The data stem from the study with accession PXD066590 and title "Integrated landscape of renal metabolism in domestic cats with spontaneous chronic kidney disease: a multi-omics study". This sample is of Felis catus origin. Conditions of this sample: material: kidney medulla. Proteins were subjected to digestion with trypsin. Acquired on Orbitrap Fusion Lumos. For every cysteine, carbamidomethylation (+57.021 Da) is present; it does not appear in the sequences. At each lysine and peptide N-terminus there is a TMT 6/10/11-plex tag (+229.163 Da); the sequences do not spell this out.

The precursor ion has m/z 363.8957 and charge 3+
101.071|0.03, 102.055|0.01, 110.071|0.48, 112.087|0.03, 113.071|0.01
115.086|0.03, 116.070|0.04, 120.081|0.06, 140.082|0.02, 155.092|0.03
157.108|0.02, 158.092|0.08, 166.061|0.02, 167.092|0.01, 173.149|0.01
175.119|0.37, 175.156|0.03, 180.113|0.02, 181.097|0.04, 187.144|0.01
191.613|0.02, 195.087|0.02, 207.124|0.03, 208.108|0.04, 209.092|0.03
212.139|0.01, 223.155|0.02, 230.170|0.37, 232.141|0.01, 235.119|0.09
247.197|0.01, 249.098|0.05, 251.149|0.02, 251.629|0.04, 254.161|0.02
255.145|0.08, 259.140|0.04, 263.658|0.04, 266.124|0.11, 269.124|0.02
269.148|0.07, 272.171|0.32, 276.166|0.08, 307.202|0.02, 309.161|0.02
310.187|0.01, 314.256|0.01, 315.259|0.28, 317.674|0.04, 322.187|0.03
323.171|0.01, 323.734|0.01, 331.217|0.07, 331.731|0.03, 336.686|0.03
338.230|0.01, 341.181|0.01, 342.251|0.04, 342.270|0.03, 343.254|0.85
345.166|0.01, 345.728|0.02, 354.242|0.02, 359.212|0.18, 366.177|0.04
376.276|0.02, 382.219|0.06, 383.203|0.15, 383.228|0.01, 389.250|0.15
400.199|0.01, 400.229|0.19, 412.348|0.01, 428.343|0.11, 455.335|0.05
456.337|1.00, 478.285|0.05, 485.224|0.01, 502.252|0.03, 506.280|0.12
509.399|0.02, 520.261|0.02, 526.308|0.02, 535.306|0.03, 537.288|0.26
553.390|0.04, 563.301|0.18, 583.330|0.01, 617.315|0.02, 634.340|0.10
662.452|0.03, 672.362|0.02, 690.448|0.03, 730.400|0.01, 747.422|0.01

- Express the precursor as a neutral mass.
  1088.665 Da = 3 × (m/z − 1.00728).

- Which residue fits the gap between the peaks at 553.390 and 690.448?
  The distance between the peaks is 137.058, which fits the residue mass of histidine (H), 137.059.

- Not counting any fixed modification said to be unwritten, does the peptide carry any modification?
  Nope.

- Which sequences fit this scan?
  LLPHQPR
Chance of being right: 0.99

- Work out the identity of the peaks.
  imm Q 101.071, imm H 110.071, imm R-NH3 112.087, y1-H2O 157.108, y1-NH3 158.092, y1 175.119, PH-CO internal 207.124, cleaved tag 230.170, PH internal 235.119, y2-H2O 254.161, y2-NH3 255.145, HQ internal 266.124, y4++ 269.148, y2 272.171, y5-NH3++ 309.161, a1 315.259, y5++ 317.674, b1 343.254, b4++ 345.728, y3-H2O 382.219, y3-NH3 383.203, y3 400.229, a2 428.343, b2 456.337, y4-NH3 520.261, y4 537.288, b3 553.390, y5-NH3 617.315, y5 634.340, a4 662.452, b4 690.448, y6-NH3 730.400, y6 747.422

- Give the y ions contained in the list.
  y1, y2, y3, y4, y5 and y6.